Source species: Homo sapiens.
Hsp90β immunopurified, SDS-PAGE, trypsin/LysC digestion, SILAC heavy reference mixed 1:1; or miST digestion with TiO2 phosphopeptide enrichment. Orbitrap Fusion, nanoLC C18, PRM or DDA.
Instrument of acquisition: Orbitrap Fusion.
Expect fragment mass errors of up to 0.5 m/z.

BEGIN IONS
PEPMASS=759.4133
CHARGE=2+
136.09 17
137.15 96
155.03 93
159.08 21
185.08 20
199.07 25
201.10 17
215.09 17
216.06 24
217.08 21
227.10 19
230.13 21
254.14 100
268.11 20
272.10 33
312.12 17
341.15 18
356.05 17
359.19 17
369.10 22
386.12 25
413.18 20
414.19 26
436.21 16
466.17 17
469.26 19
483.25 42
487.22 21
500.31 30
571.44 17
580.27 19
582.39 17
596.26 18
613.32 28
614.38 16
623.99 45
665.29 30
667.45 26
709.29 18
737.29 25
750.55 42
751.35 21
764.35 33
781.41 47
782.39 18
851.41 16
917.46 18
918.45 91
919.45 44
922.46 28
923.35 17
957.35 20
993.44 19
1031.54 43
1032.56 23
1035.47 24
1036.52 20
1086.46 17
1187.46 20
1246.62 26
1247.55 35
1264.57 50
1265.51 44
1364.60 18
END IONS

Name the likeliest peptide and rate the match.
TGLSQLHNALNDVK(+8)
Estimated confidence: 99%
Runners-up: -

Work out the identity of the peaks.
254.14 = y2, 137.15 = y1-H2O, 155.03 = y1, 918.45 = y8, 1264.57 = b12, 781.41 = y7, 623.99 = y11++, 1265.51 = b12 13C, 919.45 = y8 13C, 1031.54 = y9, 750.55 = prec-H2O++, 483.25 = y4, 1247.55 = b12-NH3, 764.35 = y7-NH3, 272.10 = b3, 922.46 = b9, 1246.62 = y11 or b12-H2O, 667.45 = y6, 737.29 = b7, 1035.47 = b10, 1032.56 = y9 13C, 369.10 = y3, 159.08 = b2, 487.22 = b5, 1036.52 = b10 13C, 469.26 = b5-H2O, 580.27 = y10++, 341.15 = b4-H2O, 596.26 = y5, 782.39 = y7 13C, 571.44 = y10-H2O++, 466.17 = y4-NH3, 359.19 = b4, 582.39 = b6-H2O, 923.35 = b9 13C, 851.41 = b8